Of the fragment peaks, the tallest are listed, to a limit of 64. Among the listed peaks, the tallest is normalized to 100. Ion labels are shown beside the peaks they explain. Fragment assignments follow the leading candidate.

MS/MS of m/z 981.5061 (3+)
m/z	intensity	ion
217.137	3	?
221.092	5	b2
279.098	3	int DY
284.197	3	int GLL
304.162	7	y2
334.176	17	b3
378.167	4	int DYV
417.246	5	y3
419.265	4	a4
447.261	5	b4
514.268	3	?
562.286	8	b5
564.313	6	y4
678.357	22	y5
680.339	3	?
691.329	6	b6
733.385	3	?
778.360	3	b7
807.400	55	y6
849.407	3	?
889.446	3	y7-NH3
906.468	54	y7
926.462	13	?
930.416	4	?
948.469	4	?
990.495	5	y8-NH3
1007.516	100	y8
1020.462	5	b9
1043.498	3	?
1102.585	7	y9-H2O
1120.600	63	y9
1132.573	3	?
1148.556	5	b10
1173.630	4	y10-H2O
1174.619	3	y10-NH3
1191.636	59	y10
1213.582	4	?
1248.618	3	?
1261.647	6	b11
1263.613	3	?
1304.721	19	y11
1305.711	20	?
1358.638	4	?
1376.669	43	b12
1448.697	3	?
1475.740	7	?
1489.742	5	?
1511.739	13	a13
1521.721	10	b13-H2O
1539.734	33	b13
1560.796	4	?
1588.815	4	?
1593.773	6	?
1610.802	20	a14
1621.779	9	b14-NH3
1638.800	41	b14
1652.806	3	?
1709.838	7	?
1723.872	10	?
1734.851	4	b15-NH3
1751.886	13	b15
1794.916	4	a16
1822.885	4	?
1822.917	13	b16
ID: YGLLDESQNKLDYVLALTVENFLER
Probability correct: 0.99
Mods: none | Formula: C133H208N32O43 | Error: -3.7 ppm | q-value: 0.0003 | Precursor neutral mass: 2941.496 Da | Stretches of unproven order: Y1-G2, Q8-N9, E24-R25

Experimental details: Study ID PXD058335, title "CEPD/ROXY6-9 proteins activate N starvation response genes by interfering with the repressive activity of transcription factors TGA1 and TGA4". The sample material stems from Arabidopsis thaliana. Conditions of this sample: strain: Col-0; material: root; treatment: biotin 150 µM, 1 h; extract: streptavidin pull-down of biotinylated proteins. Digestion: trypsin. Acquired on Q Exactive HF. Fragments with a clear isotope pattern were recalculated as singly charged ions.